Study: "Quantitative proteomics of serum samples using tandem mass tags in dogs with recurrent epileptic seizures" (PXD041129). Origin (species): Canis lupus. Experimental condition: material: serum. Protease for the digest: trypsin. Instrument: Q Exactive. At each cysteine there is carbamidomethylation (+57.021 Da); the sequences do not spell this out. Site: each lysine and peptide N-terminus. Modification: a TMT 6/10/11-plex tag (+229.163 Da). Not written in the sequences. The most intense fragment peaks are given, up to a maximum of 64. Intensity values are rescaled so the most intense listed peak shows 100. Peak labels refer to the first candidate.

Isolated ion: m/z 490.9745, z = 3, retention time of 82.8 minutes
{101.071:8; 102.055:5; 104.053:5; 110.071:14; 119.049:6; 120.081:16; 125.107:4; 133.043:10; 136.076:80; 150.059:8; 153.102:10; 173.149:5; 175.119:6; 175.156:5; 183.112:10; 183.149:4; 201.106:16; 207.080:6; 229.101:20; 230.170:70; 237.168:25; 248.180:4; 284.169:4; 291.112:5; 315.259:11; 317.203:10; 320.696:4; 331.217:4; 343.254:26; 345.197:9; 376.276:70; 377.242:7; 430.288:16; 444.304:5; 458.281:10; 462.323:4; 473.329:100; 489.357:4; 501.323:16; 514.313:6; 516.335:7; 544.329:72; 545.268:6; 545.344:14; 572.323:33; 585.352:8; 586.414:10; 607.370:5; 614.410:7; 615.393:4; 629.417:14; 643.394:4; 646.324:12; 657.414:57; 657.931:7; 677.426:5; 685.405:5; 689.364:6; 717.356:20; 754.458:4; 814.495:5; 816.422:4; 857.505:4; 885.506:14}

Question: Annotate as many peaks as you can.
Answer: y1 +K at 376.276, y2 +P at 473.329, y2^2 at 237.168, y3 +L at 586.414, b1 +S at 317.203, b2 +L at 430.288, b3 +N at 544.329, b4 +I at 657.414, b6 +PM at 885.506, a3 at 516.335, a4 at 629.417, int. PM-28 at 201.106, int. PM at 229.101, imm. M at 104.053, intact tag at 230.170

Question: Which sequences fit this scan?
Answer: SLNIPMLPK (0.99)

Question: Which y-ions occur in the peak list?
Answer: y1, y2 and y3.